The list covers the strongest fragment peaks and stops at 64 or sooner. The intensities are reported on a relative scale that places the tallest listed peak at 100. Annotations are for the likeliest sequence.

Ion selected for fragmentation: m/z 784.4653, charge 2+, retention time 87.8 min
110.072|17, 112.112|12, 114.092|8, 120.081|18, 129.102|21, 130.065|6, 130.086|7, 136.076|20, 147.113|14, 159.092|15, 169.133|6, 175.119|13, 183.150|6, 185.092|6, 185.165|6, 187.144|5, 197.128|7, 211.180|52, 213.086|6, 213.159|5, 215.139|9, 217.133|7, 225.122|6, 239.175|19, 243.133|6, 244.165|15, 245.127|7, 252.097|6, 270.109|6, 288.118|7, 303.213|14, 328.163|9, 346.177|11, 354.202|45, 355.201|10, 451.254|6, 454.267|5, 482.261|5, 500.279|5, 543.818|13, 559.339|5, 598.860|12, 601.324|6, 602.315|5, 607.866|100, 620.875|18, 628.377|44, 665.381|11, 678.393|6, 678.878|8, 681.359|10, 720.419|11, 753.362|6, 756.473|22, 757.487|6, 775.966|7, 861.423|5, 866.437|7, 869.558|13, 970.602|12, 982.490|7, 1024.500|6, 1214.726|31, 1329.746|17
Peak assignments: y1 +K at 147.113; y2 +R at 303.213; y5 +PLD at 628.377; y6 +K at 756.473; y7 +I at 869.558; y8 +T at 970.602; y9++ +F at 559.339; y10 +P at 1214.726; y10++ at 607.866; y11 +D at 1329.746; y11++ at 665.381; b2 +[Delta:H(2)C(2)]-VL at 239.175; b3 +D at 354.202; b4 +P at 451.254; y1-H2O at 129.102; y1-NH3 at 130.086; y10-H2O++ at 598.860; b6-H2O at 681.359; a2 at 211.180; int(DP-CO) at 185.092; int(TI-CO) at 187.144; int(TI-H2O) at 197.128; int(DP) at 213.086; int(TI) at 215.139; int(PF-CO) at 217.133; int(PF) at 245.127; int(PFT-H2O) at 328.163; int(PFT) at 346.177; int(KPLD) at 454.267; immonium F at 120.081
Matches:
  [Delta:H(2)C(2)]-VLDPFTIKPLDRK: very likely, 85%
  other: long shot, 15%
PTMs: an acetaldehyde adduct on the N-terminus; Theoretical neutral mass: 1566.9134 Da; Precursor error: +1.7 ppm; Share of listed intensity explained: 65%; Bond coverage: 9 of 12; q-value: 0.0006; From protein: Transketolase (Tkt, P40142); Precursor neutral mass: 1566.916 Da; Order not shown by the fragments: V1-L2, P9-D11

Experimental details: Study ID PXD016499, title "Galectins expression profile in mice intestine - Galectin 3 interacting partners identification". Source species: Mus musculus. The sample: strain: C57BL/6; material: jejunum enterocytes. Enzyme: trypsin. Tandem mass spectra were obtained by HCD.